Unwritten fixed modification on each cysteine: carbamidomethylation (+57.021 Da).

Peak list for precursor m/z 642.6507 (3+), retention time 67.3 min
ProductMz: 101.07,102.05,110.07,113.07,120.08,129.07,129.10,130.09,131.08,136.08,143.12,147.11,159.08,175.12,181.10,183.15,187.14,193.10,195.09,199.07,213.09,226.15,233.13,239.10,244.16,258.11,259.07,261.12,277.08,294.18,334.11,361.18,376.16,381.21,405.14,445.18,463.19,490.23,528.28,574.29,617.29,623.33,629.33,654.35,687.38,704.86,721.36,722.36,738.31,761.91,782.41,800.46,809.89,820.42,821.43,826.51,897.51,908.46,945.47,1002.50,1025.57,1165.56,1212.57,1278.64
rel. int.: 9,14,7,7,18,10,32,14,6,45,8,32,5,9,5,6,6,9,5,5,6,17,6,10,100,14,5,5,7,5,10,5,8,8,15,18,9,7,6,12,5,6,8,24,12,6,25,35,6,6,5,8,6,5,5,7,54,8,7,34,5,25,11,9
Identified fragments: [(147.11, "y1+"), (244.16, "y2+"), (687.38, "y6+"), (800.46, "y7+"), (897.51, "y8+"), (1025.57, "y9+"), (623.33, "y11++"), (704.86, "y12++"), (129.07, "b2+"), (258.11, "b3+"), (405.14, "b4+"), (738.31, "b7+"), (129.10, "y1-H2O+"), (130.09, "y1-NH3+"), (226.15, "y2-H2O+"), (617.29, "b6-CH4SO+"), (101.07, "a2+"), (334.11, "int. GEM(+15.99)"), (654.35, "int. PLATRD"), (102.05, "immonium E"), (136.08, "immonium Y")]
Top candidate: AGEM(+15.99)LYGYQPLATRDPK (prob. 0.99)
Elemental formula: C85H132N22O27S
Precursor neutral mass: 1924.930 Da
Stretches of unproven order: A1-G2, A12-D15

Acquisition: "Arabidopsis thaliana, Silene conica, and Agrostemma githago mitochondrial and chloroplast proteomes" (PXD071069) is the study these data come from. The study asks how loss of mitochondrial tRNA and ribosomal protein genes has reshaped the mitochondrial translation machinery, by comparing proteomes of purified mitochondria, purified chloroplasts and total leaf tissue across flowering plants with different mitochondrial gene content. Two biological replicates were taken per species and sample type. This subset holds the Arabidopsis thaliana purified chloroplast replicates. The sample: organism: Arabidopsis thaliana; strain: Col-0; material: purified chloroplasts from rosette leaves; time: about 9 weeks after sowing; medium: potting mix, short day (10 h light); extract: PreOmics iST lysis, S-trap tryptic digest. Enzymatic digestion was performed using trypsin. Measured on Q Exactive HF (HCD).